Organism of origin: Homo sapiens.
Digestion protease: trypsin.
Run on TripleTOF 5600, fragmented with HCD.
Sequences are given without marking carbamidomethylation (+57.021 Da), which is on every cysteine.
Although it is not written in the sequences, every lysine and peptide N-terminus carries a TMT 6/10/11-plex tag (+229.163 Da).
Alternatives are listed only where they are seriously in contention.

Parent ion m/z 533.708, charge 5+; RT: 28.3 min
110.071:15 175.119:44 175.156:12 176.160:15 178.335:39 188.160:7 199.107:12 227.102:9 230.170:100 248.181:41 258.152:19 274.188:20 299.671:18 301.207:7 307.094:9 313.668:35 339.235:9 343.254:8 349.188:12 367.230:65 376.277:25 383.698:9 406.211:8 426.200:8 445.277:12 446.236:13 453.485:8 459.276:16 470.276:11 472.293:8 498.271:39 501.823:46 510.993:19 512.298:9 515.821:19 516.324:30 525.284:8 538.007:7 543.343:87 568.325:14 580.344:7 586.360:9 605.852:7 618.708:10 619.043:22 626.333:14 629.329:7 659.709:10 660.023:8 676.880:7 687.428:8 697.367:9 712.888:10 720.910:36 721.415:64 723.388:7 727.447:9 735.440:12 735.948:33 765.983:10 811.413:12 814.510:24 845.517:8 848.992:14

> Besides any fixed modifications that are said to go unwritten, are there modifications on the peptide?
Nope.

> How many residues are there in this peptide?
15 residues.

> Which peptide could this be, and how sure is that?
1) HMQANPEPPKKNNDK, 0.99

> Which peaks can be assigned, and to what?
y(1) (376.28) | y(7)++ (765.98) | y(7)+++ (510.99) | y(8)++ (814.51) | y(8)+++ (543.34) | y(9)+++ (586.36) | y(10)+++ (618.71) | b(1) (367.23) | b(2) (498.27) | b(3) (626.33) | b(3)++ (313.67) | b(4) (697.37) | b(4)++ (349.19) | b(5) (811.41) | b(5)++ (406.21) | a(1) (339.24) | a(2) (470.28) | H immonium (110.07) | intact tag (230.17) | y(10)+++ 13C (619.04)

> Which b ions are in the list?
b1, b2, b3, b4 and b5.

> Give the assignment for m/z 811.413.
m/z 811.413 = b(5); the first 5 residues (HMQAN), charge 1+.

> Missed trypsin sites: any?
2; cleavage was missed after K10 and K11.